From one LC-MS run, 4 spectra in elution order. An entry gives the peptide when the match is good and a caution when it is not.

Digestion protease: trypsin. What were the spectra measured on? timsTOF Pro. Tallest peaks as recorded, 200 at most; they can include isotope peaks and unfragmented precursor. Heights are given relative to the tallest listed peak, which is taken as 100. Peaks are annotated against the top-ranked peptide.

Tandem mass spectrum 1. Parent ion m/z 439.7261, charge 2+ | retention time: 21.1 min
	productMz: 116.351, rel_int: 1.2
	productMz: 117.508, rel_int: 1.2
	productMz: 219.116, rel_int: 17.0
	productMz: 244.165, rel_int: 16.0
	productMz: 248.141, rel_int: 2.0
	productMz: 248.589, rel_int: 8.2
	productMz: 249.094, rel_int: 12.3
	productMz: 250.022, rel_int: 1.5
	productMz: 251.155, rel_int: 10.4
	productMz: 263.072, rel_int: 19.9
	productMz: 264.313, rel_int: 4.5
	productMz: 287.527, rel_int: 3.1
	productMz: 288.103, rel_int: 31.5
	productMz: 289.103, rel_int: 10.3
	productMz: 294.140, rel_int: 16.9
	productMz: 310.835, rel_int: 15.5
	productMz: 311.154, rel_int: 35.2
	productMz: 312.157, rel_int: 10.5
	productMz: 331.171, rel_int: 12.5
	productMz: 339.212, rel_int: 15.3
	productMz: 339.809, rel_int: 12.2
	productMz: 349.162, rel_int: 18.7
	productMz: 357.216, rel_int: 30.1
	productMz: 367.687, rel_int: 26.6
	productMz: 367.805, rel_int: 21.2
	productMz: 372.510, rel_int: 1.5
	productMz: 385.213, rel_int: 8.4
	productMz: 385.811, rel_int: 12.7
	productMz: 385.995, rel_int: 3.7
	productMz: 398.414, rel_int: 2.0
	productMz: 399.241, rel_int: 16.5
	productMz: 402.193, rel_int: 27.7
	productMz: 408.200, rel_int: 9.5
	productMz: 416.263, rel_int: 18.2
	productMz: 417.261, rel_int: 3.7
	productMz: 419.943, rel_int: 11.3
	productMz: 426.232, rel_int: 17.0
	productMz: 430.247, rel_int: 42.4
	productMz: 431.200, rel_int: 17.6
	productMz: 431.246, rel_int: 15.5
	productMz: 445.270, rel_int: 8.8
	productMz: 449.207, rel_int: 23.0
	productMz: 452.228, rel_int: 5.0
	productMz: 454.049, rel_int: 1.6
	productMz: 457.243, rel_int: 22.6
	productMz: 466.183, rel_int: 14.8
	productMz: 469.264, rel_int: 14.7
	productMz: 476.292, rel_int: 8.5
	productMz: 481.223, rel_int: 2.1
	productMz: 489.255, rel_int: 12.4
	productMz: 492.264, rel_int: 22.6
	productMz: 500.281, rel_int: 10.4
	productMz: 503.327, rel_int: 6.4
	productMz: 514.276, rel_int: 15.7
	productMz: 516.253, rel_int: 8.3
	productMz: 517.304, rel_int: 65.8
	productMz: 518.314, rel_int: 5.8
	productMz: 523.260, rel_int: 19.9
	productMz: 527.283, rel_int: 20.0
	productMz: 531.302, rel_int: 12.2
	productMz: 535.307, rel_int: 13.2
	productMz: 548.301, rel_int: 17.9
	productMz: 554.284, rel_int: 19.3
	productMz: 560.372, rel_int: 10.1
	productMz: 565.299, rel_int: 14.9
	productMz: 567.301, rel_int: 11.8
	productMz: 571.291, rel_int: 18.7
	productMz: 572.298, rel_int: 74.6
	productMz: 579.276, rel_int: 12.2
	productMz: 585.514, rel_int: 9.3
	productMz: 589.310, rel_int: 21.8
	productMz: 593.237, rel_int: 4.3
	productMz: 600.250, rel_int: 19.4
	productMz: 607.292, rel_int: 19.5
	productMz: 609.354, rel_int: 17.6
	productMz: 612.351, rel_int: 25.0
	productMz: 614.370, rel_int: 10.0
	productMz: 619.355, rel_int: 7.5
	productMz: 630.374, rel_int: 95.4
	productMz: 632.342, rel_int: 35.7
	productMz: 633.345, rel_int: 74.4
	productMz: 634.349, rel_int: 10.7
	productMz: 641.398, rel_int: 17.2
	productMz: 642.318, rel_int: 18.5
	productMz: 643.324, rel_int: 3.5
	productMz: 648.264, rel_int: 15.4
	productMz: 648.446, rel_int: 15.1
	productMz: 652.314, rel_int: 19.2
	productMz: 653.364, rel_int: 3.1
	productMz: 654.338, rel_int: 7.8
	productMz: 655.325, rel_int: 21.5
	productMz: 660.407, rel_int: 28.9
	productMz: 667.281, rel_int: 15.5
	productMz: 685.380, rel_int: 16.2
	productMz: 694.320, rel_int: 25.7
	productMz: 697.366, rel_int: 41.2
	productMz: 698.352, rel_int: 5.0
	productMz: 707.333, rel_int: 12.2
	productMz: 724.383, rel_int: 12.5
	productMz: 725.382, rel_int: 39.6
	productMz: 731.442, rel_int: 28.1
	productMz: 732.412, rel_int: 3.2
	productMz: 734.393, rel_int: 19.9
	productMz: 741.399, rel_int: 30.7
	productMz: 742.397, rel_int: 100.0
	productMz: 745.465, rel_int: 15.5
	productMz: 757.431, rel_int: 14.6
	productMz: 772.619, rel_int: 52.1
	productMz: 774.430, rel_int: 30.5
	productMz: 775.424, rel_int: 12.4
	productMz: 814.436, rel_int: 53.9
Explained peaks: y2 at 244.17 | y3 at 430.25 | y4 at 531.30 | y5 at 632.34 | b4 at 449.21 | b4-H2O at 431.20 | b5-CH4SO at 571.29 | a2 at 219.12 | y3 iso1 at 431.25
Best match: M(+15.99)VTTWPK (uncertain)
Measured neutral mass: 877.438 Da

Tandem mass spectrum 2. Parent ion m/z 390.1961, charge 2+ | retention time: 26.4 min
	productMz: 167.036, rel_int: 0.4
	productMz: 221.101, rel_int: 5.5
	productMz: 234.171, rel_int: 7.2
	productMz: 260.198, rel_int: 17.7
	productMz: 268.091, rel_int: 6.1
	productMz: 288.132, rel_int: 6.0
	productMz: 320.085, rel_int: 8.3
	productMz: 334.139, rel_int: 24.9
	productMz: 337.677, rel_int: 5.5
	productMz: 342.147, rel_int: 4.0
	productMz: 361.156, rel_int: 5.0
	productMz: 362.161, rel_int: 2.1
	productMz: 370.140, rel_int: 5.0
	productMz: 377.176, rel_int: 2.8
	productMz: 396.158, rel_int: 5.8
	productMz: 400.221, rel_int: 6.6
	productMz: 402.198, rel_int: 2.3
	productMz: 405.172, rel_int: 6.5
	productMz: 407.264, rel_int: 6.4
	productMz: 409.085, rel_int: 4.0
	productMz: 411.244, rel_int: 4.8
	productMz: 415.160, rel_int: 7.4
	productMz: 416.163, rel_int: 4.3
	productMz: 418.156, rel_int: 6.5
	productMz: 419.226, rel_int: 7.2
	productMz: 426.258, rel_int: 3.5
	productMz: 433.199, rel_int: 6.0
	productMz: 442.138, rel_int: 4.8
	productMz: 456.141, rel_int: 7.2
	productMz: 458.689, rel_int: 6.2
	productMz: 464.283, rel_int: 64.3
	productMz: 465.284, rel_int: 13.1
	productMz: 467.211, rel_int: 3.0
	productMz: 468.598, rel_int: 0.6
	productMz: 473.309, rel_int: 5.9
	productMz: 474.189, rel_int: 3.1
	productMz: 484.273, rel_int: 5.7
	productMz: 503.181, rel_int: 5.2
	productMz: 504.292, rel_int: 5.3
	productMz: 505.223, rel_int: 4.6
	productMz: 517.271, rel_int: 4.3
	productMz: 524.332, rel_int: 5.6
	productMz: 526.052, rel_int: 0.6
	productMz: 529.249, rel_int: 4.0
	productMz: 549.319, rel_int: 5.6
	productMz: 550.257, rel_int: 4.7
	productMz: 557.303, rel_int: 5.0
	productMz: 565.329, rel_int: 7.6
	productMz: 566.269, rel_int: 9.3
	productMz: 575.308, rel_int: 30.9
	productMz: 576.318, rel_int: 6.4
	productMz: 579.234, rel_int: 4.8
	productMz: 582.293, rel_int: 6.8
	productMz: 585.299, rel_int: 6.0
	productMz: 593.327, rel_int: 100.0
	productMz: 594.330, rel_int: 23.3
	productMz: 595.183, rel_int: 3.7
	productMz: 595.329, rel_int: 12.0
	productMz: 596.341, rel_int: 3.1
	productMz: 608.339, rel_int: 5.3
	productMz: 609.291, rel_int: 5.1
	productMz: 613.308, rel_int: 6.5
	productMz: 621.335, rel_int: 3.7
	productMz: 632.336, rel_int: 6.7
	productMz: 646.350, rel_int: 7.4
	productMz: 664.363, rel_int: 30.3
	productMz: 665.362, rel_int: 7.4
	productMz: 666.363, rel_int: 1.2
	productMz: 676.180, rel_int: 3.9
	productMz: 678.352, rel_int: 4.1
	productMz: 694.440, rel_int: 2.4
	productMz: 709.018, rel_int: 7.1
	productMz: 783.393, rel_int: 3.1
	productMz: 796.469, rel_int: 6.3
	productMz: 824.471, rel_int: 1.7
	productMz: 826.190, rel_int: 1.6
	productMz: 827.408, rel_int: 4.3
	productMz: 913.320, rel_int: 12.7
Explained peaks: y2 at 260.20 | y3 at 407.26 | y4 at 464.28 | y5 at 593.33 | y6 at 664.36 | y6-H2O at 646.35 | internal-EGF at 334.14 | internal-AEGF at 405.17 | y4 iso1 at 465.28 | y5 iso1 at 594.33 | y5 iso2 at 595.33 | y6 iso1 at 665.36 | y6 iso2 at 666.36
Best match: DAEGFIK (probable)
PTMs: none | Matched intensity: 47% | Bonds covered: 5 of 6 | Measured neutral mass: 778.378 Da

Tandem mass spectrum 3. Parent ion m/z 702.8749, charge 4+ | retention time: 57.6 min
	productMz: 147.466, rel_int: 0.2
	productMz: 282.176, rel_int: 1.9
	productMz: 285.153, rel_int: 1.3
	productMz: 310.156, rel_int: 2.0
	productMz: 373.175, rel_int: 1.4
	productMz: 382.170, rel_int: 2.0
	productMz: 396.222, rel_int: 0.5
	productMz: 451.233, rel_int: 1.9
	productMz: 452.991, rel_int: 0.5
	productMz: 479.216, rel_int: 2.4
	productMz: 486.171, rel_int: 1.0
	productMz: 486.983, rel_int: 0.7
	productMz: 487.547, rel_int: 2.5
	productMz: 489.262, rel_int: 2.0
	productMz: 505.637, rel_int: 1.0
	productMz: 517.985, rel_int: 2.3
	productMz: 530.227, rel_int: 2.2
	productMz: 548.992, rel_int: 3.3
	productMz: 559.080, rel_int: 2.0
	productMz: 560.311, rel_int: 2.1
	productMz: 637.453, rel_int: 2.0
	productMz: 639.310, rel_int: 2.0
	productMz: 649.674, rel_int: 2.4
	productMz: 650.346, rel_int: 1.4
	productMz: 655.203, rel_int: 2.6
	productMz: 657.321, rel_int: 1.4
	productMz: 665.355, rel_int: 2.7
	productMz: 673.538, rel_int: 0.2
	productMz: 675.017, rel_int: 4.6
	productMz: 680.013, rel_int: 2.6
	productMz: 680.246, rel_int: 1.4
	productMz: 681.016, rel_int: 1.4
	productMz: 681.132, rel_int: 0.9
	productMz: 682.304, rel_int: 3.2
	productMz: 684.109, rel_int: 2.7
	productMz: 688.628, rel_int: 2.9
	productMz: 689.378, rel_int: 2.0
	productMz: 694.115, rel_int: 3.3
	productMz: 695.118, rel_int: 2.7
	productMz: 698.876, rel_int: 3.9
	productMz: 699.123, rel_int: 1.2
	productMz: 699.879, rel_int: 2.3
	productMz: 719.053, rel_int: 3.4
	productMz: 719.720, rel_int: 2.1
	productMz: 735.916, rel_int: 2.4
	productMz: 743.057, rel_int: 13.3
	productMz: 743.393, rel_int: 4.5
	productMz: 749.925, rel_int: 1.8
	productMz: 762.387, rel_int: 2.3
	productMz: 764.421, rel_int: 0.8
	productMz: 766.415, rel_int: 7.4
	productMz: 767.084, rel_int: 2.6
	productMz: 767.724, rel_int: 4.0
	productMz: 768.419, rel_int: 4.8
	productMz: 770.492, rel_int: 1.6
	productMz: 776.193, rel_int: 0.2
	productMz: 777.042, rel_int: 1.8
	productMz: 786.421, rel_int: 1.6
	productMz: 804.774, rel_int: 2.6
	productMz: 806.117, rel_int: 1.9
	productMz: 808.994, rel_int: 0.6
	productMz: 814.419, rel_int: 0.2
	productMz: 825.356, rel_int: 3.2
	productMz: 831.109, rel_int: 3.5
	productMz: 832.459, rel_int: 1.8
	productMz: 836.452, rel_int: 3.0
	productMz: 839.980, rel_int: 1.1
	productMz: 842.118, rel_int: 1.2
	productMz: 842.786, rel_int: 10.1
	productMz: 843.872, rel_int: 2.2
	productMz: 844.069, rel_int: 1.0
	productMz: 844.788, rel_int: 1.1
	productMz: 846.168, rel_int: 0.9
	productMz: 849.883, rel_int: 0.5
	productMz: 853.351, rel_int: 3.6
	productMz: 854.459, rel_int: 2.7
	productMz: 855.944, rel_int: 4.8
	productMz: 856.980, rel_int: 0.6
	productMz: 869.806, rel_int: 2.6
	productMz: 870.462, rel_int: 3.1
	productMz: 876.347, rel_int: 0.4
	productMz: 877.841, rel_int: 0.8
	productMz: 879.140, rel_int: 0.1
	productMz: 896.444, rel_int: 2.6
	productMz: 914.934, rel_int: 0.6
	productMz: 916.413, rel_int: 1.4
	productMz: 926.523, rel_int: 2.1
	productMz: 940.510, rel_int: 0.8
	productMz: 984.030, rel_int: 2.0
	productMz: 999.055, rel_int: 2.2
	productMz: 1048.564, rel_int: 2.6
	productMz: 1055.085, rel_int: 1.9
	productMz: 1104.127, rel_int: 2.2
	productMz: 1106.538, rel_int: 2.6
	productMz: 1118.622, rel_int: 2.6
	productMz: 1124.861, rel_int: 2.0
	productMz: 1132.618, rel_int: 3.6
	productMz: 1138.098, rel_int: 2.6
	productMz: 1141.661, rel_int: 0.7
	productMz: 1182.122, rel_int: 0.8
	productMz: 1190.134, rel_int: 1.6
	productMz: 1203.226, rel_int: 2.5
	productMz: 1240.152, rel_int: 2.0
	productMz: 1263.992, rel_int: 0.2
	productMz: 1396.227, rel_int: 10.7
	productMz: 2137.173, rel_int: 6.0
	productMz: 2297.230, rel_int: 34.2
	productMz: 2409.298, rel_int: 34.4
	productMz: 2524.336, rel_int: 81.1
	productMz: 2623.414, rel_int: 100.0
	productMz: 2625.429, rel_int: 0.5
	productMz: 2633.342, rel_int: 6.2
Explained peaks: none
Best match: no reliable match
Measured neutral mass: 2807.470 Da

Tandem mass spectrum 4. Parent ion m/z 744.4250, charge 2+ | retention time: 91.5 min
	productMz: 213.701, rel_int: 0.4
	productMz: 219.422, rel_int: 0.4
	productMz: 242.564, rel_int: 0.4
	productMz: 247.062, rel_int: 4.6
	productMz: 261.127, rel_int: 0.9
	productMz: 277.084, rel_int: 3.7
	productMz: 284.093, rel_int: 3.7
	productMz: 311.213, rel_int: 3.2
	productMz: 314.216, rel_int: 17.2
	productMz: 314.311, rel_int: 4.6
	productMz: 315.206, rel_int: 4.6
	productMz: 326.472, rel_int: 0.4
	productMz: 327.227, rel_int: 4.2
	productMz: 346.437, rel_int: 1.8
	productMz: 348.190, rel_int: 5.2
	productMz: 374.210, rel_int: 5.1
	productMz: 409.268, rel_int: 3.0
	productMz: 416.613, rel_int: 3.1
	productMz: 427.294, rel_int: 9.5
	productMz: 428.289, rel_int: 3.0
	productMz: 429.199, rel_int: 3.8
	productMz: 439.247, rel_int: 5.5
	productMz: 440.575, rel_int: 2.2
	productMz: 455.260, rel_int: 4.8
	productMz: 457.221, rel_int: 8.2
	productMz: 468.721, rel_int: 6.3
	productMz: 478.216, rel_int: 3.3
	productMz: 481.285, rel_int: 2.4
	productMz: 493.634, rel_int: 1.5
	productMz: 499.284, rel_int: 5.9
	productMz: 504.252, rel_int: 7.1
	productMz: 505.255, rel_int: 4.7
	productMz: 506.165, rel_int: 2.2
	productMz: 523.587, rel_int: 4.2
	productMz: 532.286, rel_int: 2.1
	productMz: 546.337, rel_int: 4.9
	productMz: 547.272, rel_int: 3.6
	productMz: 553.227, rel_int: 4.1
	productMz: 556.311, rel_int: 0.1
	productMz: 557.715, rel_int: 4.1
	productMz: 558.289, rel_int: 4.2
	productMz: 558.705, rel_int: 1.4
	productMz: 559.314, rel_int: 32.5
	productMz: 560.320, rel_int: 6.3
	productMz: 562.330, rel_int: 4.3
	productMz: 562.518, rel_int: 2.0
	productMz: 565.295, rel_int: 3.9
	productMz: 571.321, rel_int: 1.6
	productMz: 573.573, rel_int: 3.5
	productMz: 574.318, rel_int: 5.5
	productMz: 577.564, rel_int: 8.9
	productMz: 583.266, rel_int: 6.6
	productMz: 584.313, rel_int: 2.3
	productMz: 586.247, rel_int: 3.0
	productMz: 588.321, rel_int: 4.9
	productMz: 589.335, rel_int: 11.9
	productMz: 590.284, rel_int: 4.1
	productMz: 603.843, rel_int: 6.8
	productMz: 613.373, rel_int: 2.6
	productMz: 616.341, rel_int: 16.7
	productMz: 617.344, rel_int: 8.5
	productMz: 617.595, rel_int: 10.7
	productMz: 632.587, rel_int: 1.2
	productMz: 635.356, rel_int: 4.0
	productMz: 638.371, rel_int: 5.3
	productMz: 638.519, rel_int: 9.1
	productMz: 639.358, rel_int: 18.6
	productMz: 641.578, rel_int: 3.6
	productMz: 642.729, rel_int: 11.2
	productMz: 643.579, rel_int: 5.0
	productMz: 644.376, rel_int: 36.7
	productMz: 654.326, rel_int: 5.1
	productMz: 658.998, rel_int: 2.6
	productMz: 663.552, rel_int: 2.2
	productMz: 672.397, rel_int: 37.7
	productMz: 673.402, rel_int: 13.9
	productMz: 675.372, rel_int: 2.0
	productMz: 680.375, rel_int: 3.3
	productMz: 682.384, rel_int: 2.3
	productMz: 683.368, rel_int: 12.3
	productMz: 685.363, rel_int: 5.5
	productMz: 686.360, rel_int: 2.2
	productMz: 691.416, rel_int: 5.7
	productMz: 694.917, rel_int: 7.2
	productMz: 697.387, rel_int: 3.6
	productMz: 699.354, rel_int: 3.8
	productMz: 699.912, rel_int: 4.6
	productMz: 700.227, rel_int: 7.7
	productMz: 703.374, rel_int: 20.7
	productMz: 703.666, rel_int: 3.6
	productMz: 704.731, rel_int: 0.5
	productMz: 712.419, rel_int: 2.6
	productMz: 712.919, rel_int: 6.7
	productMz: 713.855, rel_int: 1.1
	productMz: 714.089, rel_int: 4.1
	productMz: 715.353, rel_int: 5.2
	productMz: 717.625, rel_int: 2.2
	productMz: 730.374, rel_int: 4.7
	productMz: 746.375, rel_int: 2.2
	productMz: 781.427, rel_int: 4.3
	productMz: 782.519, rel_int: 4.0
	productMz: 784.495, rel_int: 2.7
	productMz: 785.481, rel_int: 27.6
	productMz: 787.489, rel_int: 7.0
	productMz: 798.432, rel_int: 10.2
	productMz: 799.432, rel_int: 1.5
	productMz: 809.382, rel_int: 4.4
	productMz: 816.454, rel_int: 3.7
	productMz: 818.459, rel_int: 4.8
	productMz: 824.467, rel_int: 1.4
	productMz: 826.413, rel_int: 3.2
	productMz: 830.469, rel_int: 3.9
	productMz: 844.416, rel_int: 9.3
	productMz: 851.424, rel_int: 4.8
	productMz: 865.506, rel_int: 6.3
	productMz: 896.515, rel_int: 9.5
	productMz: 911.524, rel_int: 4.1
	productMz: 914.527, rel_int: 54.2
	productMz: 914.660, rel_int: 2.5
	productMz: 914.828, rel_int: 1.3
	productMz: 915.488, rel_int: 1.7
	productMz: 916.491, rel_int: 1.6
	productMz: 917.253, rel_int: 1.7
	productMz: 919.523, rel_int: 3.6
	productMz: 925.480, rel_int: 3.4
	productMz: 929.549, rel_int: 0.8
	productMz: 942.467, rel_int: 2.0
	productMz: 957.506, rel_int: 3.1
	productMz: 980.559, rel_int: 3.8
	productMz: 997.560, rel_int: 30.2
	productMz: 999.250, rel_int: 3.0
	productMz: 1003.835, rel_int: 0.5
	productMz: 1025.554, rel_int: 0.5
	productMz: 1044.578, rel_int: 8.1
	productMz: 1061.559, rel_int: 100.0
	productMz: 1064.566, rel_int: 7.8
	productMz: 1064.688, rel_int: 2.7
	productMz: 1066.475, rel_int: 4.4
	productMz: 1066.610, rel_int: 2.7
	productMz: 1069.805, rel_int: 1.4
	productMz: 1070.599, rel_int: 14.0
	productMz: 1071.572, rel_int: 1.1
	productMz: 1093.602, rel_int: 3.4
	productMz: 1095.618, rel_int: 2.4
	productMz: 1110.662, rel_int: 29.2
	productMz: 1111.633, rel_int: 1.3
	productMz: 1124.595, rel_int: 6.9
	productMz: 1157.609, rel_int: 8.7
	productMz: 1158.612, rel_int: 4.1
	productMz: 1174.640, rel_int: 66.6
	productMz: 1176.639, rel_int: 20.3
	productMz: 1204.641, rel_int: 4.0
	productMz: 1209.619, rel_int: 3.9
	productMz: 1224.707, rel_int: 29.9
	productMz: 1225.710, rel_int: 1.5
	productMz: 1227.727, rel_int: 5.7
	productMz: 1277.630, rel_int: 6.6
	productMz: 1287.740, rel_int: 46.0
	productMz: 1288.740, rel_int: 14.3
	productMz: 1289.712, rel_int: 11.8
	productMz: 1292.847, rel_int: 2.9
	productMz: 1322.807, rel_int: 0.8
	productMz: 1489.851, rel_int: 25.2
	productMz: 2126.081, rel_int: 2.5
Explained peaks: none
Best match: none found
Measured neutral mass: 1486.835 Da